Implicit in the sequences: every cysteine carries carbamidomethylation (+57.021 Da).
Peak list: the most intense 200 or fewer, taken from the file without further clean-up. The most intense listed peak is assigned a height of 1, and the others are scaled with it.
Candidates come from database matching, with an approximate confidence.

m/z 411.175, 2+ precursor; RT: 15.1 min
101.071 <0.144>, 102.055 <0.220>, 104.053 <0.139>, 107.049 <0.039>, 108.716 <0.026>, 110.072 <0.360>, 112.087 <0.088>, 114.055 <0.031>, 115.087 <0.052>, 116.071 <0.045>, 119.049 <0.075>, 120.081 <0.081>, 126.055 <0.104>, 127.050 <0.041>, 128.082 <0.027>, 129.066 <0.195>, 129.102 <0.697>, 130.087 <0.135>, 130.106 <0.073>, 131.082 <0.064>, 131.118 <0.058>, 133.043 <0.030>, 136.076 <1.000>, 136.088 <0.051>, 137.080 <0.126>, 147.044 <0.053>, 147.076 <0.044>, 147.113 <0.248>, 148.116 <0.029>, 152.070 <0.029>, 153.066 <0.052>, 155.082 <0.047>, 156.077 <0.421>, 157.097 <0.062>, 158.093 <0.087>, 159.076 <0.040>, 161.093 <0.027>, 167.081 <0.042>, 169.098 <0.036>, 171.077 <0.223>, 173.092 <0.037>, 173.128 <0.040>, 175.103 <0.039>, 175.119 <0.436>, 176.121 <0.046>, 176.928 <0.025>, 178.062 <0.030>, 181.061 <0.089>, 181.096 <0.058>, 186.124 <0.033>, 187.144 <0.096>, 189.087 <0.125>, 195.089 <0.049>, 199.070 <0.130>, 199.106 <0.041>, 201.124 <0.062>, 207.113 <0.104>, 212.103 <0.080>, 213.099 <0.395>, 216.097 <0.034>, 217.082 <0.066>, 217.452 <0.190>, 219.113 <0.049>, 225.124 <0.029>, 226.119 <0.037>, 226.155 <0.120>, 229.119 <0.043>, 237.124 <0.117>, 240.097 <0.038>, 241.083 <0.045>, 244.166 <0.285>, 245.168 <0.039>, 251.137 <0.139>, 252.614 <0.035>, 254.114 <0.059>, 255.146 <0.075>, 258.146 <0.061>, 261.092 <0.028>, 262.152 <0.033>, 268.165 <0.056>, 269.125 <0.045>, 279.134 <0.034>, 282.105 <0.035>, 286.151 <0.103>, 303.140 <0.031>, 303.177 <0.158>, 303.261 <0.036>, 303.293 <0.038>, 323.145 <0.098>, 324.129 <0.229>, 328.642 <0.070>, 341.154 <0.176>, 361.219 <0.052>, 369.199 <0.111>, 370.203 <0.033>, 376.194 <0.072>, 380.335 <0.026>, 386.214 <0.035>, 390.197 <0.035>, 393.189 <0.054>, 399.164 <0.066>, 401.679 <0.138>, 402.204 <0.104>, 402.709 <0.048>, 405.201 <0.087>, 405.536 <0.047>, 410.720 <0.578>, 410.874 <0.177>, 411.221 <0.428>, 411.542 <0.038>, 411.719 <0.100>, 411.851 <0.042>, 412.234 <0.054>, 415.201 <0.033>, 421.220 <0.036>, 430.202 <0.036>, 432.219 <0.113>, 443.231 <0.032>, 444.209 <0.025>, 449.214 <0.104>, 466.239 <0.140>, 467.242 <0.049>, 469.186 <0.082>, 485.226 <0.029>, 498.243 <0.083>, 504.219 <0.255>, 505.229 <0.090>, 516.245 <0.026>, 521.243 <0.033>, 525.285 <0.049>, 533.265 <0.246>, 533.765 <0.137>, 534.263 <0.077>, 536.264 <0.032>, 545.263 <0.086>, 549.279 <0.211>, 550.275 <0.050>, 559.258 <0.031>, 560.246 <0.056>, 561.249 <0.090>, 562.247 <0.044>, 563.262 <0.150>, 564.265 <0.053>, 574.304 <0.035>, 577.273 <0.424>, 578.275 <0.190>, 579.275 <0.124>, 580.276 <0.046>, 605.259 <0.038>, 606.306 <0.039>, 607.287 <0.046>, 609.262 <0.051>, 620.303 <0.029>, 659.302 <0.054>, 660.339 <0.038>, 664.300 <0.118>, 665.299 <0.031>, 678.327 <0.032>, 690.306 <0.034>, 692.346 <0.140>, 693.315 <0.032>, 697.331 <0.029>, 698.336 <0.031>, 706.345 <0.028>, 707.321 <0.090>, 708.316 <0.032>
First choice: ESTYQGH
Conf.: 98%
Other candidates: -
Modified residues: none
Formula: C34H48N10O14
Calculated monoisotopic mass: 820.3351 Da
Protein: Cytochrome c oxidase subunit 3 (MT-CO3, P00414)
Position in protein: 64-70
Neutral mass: 820.335 Da
Peptide ends: one end was not made by the enzyme
Stretches of unproven order: E1-S2
Ion assignments:
156.077 → y1
213.099 → y2
341.154 → y3
504.219 → y4
252.614 → y4++
605.259 → y5
303.140 → y5++
217.082 → b2
609.262 → b5
195.089 → y2-H2O
323.145 → y3-H2O
324.129 → y3-NH3
199.070 → b2-H2O
102.055 → a1
189.087 → a2
101.071 → Imm-Q
110.072 → Imm-H
136.076 → Imm-Y
137.080 → Imm-Y M+1

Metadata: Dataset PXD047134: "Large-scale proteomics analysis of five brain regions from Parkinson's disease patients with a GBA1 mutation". The material is from Homo sapiens. Non-targeted proteomics of post-mortem brain tissue from Parkinson's disease patients with a GBA1 mutation, idiopathic Parkinson's disease patients and matched controls. The study asks how protein levels and pathways differ between these groups across five brain regions. Sample details: material: brain tissue; clinical group: idiopathic Parkinson's disease. Protease for the digest: trypsin. Setup: Q Exactive HF, HCD.